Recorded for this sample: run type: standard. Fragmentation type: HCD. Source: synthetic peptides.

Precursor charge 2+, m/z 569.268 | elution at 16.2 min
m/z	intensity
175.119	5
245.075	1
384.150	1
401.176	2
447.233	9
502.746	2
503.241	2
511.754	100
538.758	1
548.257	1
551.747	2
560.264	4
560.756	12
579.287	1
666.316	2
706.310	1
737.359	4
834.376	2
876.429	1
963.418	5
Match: DERASFQER
Reliability: confident, 99%
Elemental formula: C46H72N16O18
Theoretical neutral mass: 1136.5210 Da
Share of listed intensity explained: 97%
Neutral mass: 1136.521 Da
Stretches of unproven order: none
Peak assignments:
175.119	5	y1
245.075	1	b2
384.150	1	b3-NH3
401.176	2	b3
447.233	9	y7 2+
502.746	2	y8-H2O 2+
503.241	2	y8-NH3 2+
511.754	100	y8 2+
538.758	1	n/a
548.257	1	n/a
551.747	2	n/a
560.264	4	parent-H2O 2+
560.756	12	parent-NH3 2+
579.287	1	y4
666.316	2	y5
706.310	1	b6
737.359	4	y6
834.376	2	b7
876.429	1	y7-NH3
963.418	5	b8